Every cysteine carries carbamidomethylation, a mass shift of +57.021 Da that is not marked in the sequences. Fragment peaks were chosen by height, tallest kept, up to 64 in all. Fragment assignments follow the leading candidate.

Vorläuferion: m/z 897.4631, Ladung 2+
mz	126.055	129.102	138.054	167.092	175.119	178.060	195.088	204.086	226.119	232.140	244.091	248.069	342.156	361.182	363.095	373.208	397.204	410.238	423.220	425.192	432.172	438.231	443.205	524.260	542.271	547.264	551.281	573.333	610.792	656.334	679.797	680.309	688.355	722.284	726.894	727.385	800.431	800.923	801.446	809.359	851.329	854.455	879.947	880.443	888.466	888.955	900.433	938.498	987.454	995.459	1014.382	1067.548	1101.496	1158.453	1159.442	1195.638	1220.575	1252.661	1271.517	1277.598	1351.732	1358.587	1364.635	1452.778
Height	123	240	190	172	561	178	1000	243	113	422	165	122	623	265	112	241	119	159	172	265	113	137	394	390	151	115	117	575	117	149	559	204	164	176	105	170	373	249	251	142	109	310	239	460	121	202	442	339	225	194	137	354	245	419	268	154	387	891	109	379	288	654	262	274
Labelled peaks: y1 175.119, y3 361.182, y5 573.333, y6 688.355, y7 801.446, y8 938.498, y9 1067.548, y10 1195.638, y11 1252.661, y12 1351.732, y13 1452.778, y13 2+ 726.894, y14 2+ 800.431, b2 195.088, b3 342.156, b4 443.205, b5 542.271, b7 727.385, b4-H2O 425.192, b5-H2O 524.260, a2 167.092, precursor-H2O 2+ 888.466, precursor-NH3 2+ 888.955
First choice: GHFTVGKEHIDLVADR
Confidence: 0.99
Runners-up: -
Modified residues: none
Elemental formula: C79H124N24O24
Matched intensity: 46%
From protein: Tubulin alpha chain (DPMN_057971, A0A9D4HCW2)
Location: 107-122
Measured neutral mass: 1792.912 Da

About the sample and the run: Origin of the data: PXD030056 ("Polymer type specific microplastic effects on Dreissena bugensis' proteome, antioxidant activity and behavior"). Material from Dreissena rostriformis bugensis was analysed. Recorded for this sample: material: digestive gland. The sample was digested using trypsin. Spectrometer: Q Exactive HF-X.